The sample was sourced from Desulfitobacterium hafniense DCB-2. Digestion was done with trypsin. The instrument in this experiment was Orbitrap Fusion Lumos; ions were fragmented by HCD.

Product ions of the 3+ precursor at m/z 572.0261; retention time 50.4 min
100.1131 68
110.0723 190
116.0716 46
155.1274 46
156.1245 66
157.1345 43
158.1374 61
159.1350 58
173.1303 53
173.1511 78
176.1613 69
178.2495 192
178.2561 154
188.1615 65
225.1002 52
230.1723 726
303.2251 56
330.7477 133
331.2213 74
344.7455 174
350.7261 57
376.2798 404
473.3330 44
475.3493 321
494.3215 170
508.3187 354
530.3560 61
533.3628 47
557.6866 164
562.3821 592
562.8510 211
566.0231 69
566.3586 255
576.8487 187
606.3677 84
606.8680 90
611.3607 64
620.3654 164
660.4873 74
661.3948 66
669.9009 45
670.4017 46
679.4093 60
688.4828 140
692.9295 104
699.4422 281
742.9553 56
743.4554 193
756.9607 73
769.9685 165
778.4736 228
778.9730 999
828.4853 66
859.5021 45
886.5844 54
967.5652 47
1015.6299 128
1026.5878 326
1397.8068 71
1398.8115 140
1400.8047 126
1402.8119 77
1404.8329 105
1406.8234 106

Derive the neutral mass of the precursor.
1713.056 Da, obtained as 3 × (m/z − 1.00728).

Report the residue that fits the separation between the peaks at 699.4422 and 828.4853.
The difference is 129.0431, which corresponds to glutamine (Q) with deamidation, residue mass 129.0426.

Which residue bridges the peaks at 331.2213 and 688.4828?
Taking the difference yields 357.2615, in agreement with lysine (K) with a TMT 6/10/11-plex tag, residue mass 357.2579.

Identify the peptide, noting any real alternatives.
[TMT6plex]-TK[TMT6plex]PTQ[Deamidated]HSVK[TMT6plex] 0.99

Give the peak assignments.
110.0723 (imm(H)) | 230.1723 (intact tag) | 303.2251 (a1) | 331.2213 (b1) | 344.7455 (b2++) | 376.2798 (y1) | 475.3493 (y2) | 508.3187 (b5++) | 562.3821 (y3) | 566.0231 (precursor-H2O+++) | 576.8487 (b6++) | 611.3607 (b7-H2O++) | 620.3654 (b7++) | 660.4873 (a2) | 669.9009 (b8++) | 670.4017 (b8++ isotope) | 688.4828 (b2) | 699.4422 (y4) | 828.4853 (y5) | 886.5844 (b4) | 1015.6299 (b5) | 1026.5878 (y7)

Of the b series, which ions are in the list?
b1, b2, b4, b5, b6, b7 and b8.

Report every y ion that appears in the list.
y1, y2, y3, y4, y5 and y7.

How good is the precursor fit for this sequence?
The computed m/z is 572.0204; the error is therefore +10.0 ppm.